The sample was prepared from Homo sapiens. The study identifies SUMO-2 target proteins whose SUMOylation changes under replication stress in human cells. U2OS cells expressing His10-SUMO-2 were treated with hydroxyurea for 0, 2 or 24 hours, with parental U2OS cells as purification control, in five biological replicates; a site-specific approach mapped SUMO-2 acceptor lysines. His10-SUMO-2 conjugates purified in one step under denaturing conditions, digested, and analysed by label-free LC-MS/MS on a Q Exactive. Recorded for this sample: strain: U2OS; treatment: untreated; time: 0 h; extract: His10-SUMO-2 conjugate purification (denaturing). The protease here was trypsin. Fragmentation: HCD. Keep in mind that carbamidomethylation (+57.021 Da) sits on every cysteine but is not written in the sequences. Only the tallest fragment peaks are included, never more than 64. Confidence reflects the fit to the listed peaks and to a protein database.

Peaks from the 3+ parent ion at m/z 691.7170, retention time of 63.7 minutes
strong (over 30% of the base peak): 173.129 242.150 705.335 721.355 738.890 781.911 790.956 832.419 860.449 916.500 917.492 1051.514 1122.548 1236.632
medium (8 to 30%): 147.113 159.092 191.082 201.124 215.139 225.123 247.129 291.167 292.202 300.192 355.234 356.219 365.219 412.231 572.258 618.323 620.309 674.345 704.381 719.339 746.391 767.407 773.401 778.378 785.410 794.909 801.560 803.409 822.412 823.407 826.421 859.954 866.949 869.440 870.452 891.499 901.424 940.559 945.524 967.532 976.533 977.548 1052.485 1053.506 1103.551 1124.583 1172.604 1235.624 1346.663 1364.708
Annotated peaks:
y1: 147.113
y3: 412.231
y4: 572.258
y6: 822.412
y8: 1051.514
y9: 1122.548
y10: 1235.624
y10^2+: 618.323
y12^2+: 738.890
y13^2+: 803.409
y14^2+: 859.954
y15^2+: 916.500
b2: 242.150
b3: 355.234
y11-NH3: 1346.663
y13-NH3^2+: 794.909
b2-NH3: 225.123
int LLE: 356.219
y14^2+ isotope: 860.449
y10 isotope: 1236.632
ID: IQLLELQLATQHICHQK
Conf.: very strong
PTMs: only the fixed ones | Elemental formula: C91H153N27O26S | Theoretical neutral mass: 2072.1201 Da | Precursor mass error: +4.4 ppm | Matched intensity: 44% | Backbone bonds with an ion: 11 of 16 | Protein: Serine-rich coiled-coil domain-containing protein 2 (CCSER2, Q9H7U1) | Neutral mass: 2072.129 Da | Stretches of unproven order: I1-Q2, L6-Q7, T10-Q11, H12-I13, H15-Q16